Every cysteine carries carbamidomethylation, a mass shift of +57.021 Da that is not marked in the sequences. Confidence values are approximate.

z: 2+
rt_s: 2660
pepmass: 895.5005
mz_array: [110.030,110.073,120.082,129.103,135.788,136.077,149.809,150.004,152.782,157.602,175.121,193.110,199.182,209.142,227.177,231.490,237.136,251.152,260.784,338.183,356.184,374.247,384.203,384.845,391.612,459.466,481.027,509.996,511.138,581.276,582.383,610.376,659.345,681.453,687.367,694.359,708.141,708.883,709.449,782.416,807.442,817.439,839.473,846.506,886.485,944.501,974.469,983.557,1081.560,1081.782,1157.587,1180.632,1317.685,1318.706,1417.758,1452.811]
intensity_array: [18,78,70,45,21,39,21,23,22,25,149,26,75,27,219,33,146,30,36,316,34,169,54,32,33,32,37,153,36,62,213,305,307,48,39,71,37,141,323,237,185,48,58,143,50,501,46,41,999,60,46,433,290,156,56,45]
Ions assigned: y1+ = 175.121, y2+ = 338.183, y4+ = 581.276, y5+ = 694.359, y6+ = 807.442, y7+ = 944.501, y8+ = 1081.560, y9+ = 1180.632, y10+ = 1317.685, y10++ = 659.345, y11++ = 708.883, y12++ = 782.416, b2+ = 227.177, b3+ = 374.247, b5+ = 610.376, b6+ = 709.449, b7+ = 846.506, b8+ = 983.557, b12+ = 1452.811, a2+ = 199.182, a5+ = 582.383, a6+ = 681.453, precursor-H2O++ = 886.485, int. VH-CO = 209.142, int. VH = 237.136, int. HL = 251.152, int. FVH = 384.203, imm. H = 110.073, imm. F = 120.082, imm. Y = 136.077
Candidates:
1. LLFVHVHHLINEYR (very strong, 99%)
Molecular formula: C85H128N24O19
Calculated mass: 1788.9788 Da
Explained intensity: 83%
Protein: Mediator of RNA polymerase II transcription subunit 7 (MED7, O43513)
Position in protein: 114-127
Precursor neutral mass: 1788.986 Da
Residues the ladder does not order: N11-E12

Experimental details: The sample derives from Homo sapiens. Protease: trypsin. For these spectra the fragmentation method was HCD.